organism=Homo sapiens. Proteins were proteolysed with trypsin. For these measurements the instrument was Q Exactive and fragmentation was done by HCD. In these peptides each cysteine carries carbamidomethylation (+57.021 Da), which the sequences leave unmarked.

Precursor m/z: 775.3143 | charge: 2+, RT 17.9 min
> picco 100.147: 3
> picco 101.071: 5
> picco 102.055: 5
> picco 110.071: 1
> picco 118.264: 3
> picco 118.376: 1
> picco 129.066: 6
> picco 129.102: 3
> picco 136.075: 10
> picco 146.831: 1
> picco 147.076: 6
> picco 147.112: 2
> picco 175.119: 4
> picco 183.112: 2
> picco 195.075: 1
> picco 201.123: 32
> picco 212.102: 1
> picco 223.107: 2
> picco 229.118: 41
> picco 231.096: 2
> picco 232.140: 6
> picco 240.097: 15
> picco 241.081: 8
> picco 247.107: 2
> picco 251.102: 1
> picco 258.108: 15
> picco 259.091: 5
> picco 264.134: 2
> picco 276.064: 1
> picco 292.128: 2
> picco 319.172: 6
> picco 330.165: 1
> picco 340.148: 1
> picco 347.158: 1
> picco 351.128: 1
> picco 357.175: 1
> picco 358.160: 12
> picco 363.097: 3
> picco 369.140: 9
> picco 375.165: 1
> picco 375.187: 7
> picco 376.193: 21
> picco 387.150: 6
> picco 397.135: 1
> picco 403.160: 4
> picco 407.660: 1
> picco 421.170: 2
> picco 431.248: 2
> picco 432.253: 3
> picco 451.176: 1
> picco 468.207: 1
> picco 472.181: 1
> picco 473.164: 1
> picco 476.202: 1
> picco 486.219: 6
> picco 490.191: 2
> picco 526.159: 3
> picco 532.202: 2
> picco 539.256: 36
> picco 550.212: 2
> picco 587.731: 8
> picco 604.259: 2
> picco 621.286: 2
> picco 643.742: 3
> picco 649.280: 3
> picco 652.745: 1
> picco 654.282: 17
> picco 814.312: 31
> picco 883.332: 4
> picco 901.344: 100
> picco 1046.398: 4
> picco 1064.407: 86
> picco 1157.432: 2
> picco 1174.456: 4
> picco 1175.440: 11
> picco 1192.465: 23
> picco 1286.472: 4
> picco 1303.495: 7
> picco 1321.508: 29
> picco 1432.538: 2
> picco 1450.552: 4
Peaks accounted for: 175.119 (y1) | 232.140 (y2) | 319.172 (y3) | 376.193 (y4) | 539.256 (y5) | 654.282 (y6) | 814.312 (y7) | 407.660 (y7++) | 901.344 (y8) | 451.176 (y8++) | 1064.407 (y9) | 1192.465 (y10) | 1321.508 (y11) | 1450.552 (y12) | 229.118 (b2) | 358.160 (b3) | 486.219 (b4) | 649.280 (b5) | 883.332 (y8-H2O) | 1046.398 (y9-H2O) | 1175.440 (y10-NH3) | 587.731 (y10-H2O++) | 1303.495 (y11-H2O) | 652.745 (y11-NH3++) | 1432.538 (y12-H2O) | 340.148 (b3-H2O) | 468.207 (b4-H2O) | 201.123 (a2) | 330.165 (a3) | 621.286 (a5) | 223.107 (int(YS-CO)) | 231.096 (int(EE-CO)) | 240.097 (int(EQ-H2O)) | 241.081 (int(EE-H2O)) | 251.102 (int(YS)) | 258.108 (int(EQ)) | 259.091 (int(EE)) | 264.134 (int(QY-CO)) | 276.064 (int(CD)) | 292.128 (int(QY)) | 363.097 (int(SCD)) | 369.140 (int(EEQ-H2O)) | 387.150 (int(EEQ)) | 403.160 (int(EQY-H2O)) | 421.170 (int(EQY)) | 526.159 (int(YSCD)) | 550.212 (int(EEQY)) | 101.071 (imm Q) | 102.055 (imm E) | 136.075 (imm Y)
Leading candidate: VEEQYSCDYGSGR
Reliability: 99%
Elemental formula: C63H92N18O26S | Calculated mass: 1548.6151 Da | Error: -0.7 ppm | Cleavages seen: 12 of 12 | Protein match: Solute carrier family 25 member 3 (SLC25A3, Q00325) | Position in protein: 51-63 | Species: Homo sapiens | Cleavage: one end was not made by the enzyme | Residues the ladder does not order: none